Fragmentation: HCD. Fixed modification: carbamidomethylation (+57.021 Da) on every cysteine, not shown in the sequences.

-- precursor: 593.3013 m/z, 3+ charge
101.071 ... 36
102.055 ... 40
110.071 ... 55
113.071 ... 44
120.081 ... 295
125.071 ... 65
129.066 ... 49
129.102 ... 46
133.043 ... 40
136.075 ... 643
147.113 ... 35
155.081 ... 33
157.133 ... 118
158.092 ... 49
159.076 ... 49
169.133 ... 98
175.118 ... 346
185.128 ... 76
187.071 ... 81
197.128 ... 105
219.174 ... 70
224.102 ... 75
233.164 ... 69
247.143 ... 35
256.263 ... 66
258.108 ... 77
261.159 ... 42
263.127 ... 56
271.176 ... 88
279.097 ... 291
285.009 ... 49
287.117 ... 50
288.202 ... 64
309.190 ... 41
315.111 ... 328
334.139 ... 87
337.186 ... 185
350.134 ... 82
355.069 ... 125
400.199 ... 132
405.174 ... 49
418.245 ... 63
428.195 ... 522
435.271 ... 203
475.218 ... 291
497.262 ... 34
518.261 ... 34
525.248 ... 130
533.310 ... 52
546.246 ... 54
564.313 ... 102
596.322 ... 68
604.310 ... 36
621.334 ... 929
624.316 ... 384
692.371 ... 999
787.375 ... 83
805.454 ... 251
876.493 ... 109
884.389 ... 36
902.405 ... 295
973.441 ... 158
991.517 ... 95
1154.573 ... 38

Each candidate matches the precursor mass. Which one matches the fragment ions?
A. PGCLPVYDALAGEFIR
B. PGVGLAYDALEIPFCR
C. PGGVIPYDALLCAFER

PGCLPVYDALAGEFIR (A).

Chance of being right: 0.99
Assigned peaks: AG-CO internal 101.071; imm(E) 102.055; imm(F) 120.081; AG internal 129.066; imm(C(cam)) 133.043; imm(Y) 136.075; b2 155.081; AL-CO internal 157.133; y1-NH3 158.092; DA-CO internal 159.076; PV-CO internal 169.133; y1 175.118; AL internal 185.128; DA internal 187.071; PV internal 197.128; FI-CO internal 233.164; AGE internal 258.108; FI internal 261.159; y2-NH3 271.176; YD internal 279.097; a3 287.117; y2 288.202; b3 315.111; GEF internal 334.139; YDA internal 350.134; a4 400.199; AGEF internal 405.174; y3-NH3 418.245; b4 428.195; y3 435.271; PVYD internal 475.218; b5 525.248; y4 564.313; a6 596.322; y5-NH3 604.310; y5 621.334; b6 624.316; y6 692.371; b7 787.375; y7 805.454; y8 876.493; b8-H2O 884.389; b8 902.405; b9 973.441; y9 991.517; y10 1154.573